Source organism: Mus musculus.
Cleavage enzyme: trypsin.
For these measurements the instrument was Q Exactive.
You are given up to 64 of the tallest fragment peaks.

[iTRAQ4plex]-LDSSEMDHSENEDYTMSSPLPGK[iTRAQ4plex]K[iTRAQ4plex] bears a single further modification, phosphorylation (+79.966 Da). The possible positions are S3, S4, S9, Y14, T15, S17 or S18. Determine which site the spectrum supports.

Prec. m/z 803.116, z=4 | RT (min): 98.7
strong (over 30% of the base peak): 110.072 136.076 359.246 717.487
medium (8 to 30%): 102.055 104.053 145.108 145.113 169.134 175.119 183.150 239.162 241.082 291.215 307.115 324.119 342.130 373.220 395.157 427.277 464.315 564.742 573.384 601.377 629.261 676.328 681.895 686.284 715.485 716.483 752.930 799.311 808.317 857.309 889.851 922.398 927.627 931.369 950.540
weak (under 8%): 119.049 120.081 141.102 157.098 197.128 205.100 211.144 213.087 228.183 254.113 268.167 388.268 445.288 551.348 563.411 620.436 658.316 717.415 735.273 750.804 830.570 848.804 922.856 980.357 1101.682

The ion evidence from b5 at 676.328 and b7 at 922.398 matches a modified S9 and not a modification on S4. A fit to b11(2+) at 735.273 and b13(2+) at 857.309 is obtained with S9 and not with Y14. On the basis of b5 at 676.328 and b7 at 922.398, the site that fits is S9, not S3. S9 is the site: [iTRAQ4plex]-LDSSEMDHS[Phospho]ENEDYTMSSPLPGK[iTRAQ4plex]K[iTRAQ4plex].

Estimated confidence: very high, 99%
Identified fragments: E immonium at 102.055, M immonium at 104.053, H immonium at 110.072, Y immonium at 136.076, whole tag at 145.108, PL-28 internal at 183.150, PL internal at 211.144, LPG internal at 268.167, y1 at 291.215, y4(2+) at 359.246, b2 at 373.220, PGK[iTRAQ4plex] internal at 427.277, y6(2+) at 464.315, y8(2+) at 551.348, y2 at 563.411, b9-98(2+) at 564.742, y3 at 620.436, b10-98(2+) at 629.261, b5-18 at 658.316, b5 at 676.328, b11-98(2+) at 686.284, y4 at 717.487, b11(2+) at 735.273, b12-98(2+) at 750.804, b13-98(2+) at 808.317, y5 at 830.570, b13(2+) at 857.309, b14-98(2+) at 889.851, b7 at 922.398, y6 at 927.627, b15-18(2+) at 980.357, y8 at 1101.682